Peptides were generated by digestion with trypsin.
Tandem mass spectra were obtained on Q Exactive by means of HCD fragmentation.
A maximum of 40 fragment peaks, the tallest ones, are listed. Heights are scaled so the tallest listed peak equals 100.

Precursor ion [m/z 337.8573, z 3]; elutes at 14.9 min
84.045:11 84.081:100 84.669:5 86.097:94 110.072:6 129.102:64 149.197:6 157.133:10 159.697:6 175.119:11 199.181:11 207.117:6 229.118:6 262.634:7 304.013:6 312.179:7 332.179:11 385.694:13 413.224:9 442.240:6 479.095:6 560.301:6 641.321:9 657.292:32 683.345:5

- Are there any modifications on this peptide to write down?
  The answer is no.

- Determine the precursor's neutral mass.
  In daltons, 1010.550, from (m/z − 1.00728) × 3.

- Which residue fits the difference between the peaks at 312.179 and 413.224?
  The gap amounts to 101.045; the matching residue is threonine (T) at residue mass 101.048.

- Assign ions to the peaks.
  m/z 84.045: immonium E-H2O
m/z 84.081: immonium K-NH3
m/z 86.097: immonium L/I
m/z 110.072: immonium H
m/z 175.119: y1
m/z 207.117: y3^2
m/z 229.118: internal-LD
m/z 262.634: y4-H2O^2
m/z 312.179: y2
m/z 332.179: precursor-NH3^3
m/z 385.694: y6^2
m/z 413.224: y3
m/z 442.240: y7^2
m/z 657.292: y5

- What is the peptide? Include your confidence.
  KLLDETHR (confident)

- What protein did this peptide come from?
  Lamin (PSYICH_LOCUS3194, A0A9P0CK42), residues 90 to 97.

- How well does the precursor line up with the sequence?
  The theoretical m/z is 337.8576, which gives an error of -0.8 ppm.

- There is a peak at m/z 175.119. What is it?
  You are looking at y1 at m/z 175.119, which corresponds to the last residue (R), charge 1+.